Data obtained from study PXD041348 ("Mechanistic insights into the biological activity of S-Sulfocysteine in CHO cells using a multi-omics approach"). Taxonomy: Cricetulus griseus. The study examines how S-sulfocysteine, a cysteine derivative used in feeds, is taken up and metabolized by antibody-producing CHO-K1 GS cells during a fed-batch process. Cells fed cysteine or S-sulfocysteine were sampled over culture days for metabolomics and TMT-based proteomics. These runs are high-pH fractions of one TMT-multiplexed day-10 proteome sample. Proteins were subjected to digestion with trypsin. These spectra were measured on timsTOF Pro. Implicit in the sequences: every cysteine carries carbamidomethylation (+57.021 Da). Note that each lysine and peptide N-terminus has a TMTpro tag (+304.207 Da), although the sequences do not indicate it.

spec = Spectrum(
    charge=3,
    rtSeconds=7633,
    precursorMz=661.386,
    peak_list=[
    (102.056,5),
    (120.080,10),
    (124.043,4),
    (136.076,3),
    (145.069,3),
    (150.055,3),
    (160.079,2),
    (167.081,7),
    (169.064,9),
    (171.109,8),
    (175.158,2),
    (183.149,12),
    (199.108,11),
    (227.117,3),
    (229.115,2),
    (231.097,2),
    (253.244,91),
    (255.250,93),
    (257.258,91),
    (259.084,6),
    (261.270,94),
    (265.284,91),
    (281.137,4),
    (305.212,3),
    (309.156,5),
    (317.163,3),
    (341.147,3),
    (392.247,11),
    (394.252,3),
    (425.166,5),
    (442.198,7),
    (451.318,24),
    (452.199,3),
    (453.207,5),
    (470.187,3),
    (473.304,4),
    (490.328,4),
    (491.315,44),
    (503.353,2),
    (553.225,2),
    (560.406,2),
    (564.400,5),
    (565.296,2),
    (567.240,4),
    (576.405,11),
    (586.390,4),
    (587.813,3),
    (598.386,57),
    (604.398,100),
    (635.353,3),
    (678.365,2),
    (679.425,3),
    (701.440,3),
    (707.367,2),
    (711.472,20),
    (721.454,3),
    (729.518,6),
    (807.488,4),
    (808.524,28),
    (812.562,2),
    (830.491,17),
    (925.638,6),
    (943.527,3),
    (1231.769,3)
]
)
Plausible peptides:
  SVLPEGGETPLFK: 0.99
Molecular formula: C79[13C]14H150N16[15N]4O26; Monoisotopic mass: 1981.1381 Da; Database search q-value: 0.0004; Precursor neutral mass: 1981.136 Da; Termini: one end was not made by the enzyme; Stretches of unproven order: G6-T9
Fragment matches:
* 102.06 = immonium E
* 120.08 = immonium F
* 305.21 = intact tag
* 341.15 = int PEGG
* 392.25 = b1
* 451.32 = y1
* 470.19 = int PEGGE
* 473.30 = b2-H2O
* 491.32 = b2
* 576.41 = a3
* 586.39 = b3-H2O
* 598.39 = y2
* 604.40 = b3
* 701.44 = b4
* 711.47 = y3
* 808.52 = y4
* 830.49 = b5